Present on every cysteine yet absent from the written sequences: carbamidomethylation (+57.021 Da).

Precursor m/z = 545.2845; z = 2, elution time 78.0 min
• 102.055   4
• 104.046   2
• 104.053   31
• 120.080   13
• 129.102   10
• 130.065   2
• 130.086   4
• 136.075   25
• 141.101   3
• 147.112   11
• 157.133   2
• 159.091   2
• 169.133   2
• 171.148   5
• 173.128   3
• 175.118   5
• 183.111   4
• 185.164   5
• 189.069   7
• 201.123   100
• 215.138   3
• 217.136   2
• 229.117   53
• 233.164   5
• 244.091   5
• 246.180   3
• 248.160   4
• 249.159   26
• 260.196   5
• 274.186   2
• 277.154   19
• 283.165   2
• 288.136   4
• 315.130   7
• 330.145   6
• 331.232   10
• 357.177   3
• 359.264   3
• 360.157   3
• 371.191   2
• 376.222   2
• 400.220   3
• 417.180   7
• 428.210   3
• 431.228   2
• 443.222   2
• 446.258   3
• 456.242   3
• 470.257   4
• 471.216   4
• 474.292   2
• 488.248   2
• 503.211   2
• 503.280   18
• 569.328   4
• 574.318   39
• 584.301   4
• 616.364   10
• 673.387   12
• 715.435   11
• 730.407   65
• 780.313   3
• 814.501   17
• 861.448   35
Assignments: 104.053 [Imm-M]; 129.102 [y1-H2O]; 130.086 [y1-NH3]; 147.112 [y1]; 189.069 [int(MG)]; 201.123 [a2]; 229.117 [b2]; 244.091 [int(AGD)]; 260.196 [y2]; 288.136 [int(MGV)]; 315.130 [int(AGDA)]; 331.232 [y3]; 357.177 [int(GDAL)]; 360.157 [b3]; 417.180 [b4]; 431.228 [y9++]; 446.258 [y4]; 503.280 [y5]; 574.318 [y6]; 673.387 [y7]; 730.407 [y8]; 861.448 [y9]
Possible peptides:
* DLMGVAGDALK (0.99)
Modifications: none
Error: +0.8 ppm
Intensity explained: 65%
Protein's organism: Marchantia polymorpha
Probably mixed in: YLVVAADLVK [z=2] - 246.180 [y2]; 277.154 [b2]; 359.264 [y3]; 376.222 [b3]; 474.292 [y4]; 616.364 [y6]; 715.435 [y7]; 814.501 [y8]

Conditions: The sample was prepared from Marchantia polymorpha. Sample details: run type: fraction series; material: thallus with rhizoids; pooled conditions: Tak-1, Tak-2, Mpfer-1, Mpmri-1; extract: strong cation exchange fractionation; fraction: SCX fraction 5. Proteins were digested with trypsin. Note that the data were acquired on Q Exactive Plus with HCD fragmentation.